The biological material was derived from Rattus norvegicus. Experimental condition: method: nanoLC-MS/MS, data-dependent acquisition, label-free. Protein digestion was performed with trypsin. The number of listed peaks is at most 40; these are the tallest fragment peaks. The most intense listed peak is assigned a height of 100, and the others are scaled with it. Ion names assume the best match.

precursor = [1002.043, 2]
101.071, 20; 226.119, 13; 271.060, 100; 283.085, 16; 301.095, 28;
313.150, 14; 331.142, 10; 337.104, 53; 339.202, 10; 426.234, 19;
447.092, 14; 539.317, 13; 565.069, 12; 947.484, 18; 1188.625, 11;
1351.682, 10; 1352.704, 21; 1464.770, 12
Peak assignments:
| m/z | ion |
|---|---|
| 947.484 | y10 |
| 1188.625 | y12 |
| 1351.682 | y13 |
| 1464.770 | y14 |
| 313.150 | b3 |
| 426.234 | b4 |
| 539.317 | b5 |
| 339.202 | int. PQL |
| 101.071 | Q immonium |
Call: SPQLLIYQISNLASGVSGR
Posterior probability: 0.90
Modifications: none | Chemical formula: C88H147N25O28 | Calculated monoisotopic mass: 2002.0847 Da | Share of listed intensity explained: 32% | Bonds covered: 6 of 18 | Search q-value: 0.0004 | Protein's organism: Rattus norvegicus | Measured neutral mass: 2002.071 Da